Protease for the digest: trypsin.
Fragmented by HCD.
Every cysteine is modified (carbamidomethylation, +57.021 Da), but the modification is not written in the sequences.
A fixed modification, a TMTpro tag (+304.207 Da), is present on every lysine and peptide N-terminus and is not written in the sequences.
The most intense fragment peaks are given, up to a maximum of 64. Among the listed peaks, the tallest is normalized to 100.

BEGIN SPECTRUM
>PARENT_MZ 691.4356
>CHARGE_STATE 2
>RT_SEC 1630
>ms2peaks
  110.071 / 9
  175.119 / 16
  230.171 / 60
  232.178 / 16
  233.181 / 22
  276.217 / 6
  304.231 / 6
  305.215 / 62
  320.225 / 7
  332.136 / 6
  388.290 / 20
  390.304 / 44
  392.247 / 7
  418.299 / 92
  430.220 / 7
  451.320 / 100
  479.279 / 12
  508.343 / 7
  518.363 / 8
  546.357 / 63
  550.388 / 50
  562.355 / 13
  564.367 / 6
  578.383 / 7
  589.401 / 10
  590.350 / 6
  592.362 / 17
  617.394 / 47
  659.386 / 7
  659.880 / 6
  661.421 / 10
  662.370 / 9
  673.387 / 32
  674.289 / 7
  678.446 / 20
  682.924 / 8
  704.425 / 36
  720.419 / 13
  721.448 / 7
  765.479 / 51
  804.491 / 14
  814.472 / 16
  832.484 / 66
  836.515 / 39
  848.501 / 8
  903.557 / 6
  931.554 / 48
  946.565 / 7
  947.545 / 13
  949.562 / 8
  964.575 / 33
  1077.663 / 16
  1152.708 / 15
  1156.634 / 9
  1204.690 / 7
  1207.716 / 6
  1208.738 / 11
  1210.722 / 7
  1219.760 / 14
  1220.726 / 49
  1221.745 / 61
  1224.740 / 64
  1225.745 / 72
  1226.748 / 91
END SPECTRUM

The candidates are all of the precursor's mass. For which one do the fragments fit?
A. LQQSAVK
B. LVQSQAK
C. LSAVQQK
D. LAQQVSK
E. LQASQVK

It's E: LQASQVK.

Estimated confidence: near certain
Fragment assignments:
305.215 tag ion
390.304 a1
418.299 b1
451.320 y1
518.363 a2
546.357 b2
550.388 y2
589.401 a3
617.394 b3
661.421 y3-NH3
678.446 y3
682.924 precursor-NH3^2
704.425 b4
765.479 y4
804.491 a5
814.472 b5-H2O
832.484 b5
836.515 y5
903.557 a6
931.554 b6
946.565 y6-H2O
947.545 y6-NH3
964.575 y6